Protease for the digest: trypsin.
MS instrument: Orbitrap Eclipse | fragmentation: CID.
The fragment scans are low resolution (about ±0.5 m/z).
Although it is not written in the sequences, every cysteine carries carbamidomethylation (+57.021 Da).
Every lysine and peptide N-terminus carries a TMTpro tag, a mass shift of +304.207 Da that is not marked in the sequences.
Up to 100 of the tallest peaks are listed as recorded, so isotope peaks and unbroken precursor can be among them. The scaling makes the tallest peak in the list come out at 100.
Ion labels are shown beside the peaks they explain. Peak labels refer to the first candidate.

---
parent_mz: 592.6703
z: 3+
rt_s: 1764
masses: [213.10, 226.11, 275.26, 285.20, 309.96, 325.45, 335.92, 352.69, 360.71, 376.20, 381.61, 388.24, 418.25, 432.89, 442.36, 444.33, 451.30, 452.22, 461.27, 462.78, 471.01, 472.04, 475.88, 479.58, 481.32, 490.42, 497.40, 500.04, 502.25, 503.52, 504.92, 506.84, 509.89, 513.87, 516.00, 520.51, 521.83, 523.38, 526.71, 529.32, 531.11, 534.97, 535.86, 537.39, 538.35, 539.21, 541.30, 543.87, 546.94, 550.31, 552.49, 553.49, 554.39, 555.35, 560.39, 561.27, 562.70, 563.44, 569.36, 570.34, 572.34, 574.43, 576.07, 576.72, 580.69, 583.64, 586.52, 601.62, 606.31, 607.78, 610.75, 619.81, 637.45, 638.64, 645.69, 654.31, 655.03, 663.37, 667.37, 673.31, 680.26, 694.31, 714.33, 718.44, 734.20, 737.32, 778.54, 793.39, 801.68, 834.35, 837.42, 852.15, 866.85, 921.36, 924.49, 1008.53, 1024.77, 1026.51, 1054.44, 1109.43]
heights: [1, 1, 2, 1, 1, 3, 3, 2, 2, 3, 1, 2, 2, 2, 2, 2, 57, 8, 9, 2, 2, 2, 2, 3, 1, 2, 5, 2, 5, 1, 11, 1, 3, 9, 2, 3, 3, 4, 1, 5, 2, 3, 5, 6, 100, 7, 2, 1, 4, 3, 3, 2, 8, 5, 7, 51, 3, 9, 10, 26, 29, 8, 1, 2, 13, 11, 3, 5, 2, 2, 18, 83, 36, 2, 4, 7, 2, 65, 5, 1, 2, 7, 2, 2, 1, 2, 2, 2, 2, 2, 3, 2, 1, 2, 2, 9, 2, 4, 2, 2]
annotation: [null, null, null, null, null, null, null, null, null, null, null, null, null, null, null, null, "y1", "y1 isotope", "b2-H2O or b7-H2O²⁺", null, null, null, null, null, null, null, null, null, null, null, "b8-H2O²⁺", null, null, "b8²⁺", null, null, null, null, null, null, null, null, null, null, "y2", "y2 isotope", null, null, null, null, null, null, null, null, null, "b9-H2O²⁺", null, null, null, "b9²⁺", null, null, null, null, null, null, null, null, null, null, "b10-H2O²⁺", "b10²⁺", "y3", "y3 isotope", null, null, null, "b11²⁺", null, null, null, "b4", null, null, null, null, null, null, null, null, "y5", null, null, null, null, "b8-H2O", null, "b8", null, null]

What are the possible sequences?
SSSQTSGSLVSK, fairly high, 95%

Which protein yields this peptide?
CDKN2A-interacting protein (CDKN2AIP, Q9NXV6), residues 375 to 386.

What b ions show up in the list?
b4, b8, b9, b10 and b11.

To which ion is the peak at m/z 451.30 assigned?
The signal at m/z 451.30 corresponds to y1, namely the last residue (K), charge 1+.

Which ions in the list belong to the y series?
y1, y2, y3 and y5.